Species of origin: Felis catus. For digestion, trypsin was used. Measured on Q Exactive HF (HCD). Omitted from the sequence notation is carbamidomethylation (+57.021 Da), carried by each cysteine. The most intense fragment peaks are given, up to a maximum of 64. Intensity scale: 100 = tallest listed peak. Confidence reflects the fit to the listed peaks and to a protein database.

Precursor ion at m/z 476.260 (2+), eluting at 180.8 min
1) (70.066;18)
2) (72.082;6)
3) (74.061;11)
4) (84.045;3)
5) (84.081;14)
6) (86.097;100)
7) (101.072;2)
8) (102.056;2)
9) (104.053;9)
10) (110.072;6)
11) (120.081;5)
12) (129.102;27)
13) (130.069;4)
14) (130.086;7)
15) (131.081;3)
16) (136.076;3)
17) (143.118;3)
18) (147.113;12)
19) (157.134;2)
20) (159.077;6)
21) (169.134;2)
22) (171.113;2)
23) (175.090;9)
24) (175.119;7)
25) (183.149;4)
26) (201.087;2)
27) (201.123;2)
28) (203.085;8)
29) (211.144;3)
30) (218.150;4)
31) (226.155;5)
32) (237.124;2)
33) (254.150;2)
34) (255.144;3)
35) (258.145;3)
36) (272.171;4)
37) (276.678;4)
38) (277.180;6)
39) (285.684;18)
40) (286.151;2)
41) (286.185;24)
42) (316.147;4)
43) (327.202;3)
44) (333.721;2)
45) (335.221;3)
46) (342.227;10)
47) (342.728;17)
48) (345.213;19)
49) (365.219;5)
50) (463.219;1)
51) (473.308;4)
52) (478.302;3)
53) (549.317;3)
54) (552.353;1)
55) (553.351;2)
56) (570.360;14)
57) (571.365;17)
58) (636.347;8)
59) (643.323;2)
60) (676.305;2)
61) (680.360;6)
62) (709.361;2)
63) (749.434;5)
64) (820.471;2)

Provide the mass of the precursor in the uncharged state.
A neutral mass of 950.505 Da follows from (m/z − 1.00728) × 2.

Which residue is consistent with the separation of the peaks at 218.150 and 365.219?
A difference of 147.069 is observed; it matches phenylalanine (F), residue mass 147.068.

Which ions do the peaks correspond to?
74.061,a1
84.081,K-NH3 immonium
86.097,L/I immonium
120.081,F immonium
129.102,y1-H2O
130.086,y1-NH3
131.081,a2
147.113,y1
159.077,b2
201.123,y2-NH3
218.150,y2
254.150,b3-H2O
258.145,internal GIS
365.219,y3
463.219,internal SDIF
478.302,y4
680.360,y6

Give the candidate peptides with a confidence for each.
TGISDIFAK, 0.99

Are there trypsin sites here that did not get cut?
No missed sites.

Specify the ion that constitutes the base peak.
m/z: 86.097 | Ion: L/I immonium | Description: the immonium ion of leucine or isoleucine

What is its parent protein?
Nucleolin (NCL, A0ABI7ZIZ4), residues 369 to 377.

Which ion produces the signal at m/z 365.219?
At m/z 365.219: y3, corresponding to the last 3 residues (FAK), charge 1+.